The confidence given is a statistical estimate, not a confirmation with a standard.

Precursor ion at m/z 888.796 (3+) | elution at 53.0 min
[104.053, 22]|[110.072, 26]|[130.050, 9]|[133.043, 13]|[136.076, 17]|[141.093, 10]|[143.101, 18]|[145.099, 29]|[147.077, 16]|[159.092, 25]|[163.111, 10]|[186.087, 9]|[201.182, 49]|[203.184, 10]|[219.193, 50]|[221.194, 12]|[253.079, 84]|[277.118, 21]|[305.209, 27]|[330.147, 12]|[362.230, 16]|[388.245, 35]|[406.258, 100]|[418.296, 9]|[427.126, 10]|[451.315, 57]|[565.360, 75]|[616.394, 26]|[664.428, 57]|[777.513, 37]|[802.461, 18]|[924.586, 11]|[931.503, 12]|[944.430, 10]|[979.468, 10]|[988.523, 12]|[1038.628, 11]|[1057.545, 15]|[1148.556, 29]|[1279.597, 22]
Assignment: [+304.2054]-TPIGEEGC[+57.0215]MFEANFLVNK[+304.2054], almost certain, 99%
Modifications: an iTRAQ 8-plex tag on the N-terminus, carbamidomethylation on C8 and an iTRAQ 8-plex tag on K18
Elemental formula: C104[13C]14H186N28[15N]2O35S2
Cleavages seen: 13 of 17
Protein: Endoplasmic reticulum-Golgi intermediate compartment protein 1 (C7M84_014981, A0A423SS11)
Location: 109-126
Protein's organism: Penaeus vannamei
Order not shown by the fragments: P2-I3, G4-E5, F10-A12
Peaks accounted for: y1 (451.32), y2 (565.36), y3 (664.43), y4 (777.51), y5 (924.59), y6 (1038.63), b1 (406.26), b3 (616.39), b5 (802.46), b6 (931.50), b7 (988.52), b8 (1148.56), b9 (1279.60), internal-AN (186.09), internal-FE (277.12), immonium M (104.05), immonium C(cam) (133.04)

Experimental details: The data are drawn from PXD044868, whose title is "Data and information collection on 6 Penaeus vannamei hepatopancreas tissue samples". Sample organism: Penaeus vannamei. Sample conditions: material: hepatopancreas; treatment: white spot syndrome virus infection; time: 12 h post infection. Digestion: trypsin. Measurements were performed with Q Exactive HF as the instrument.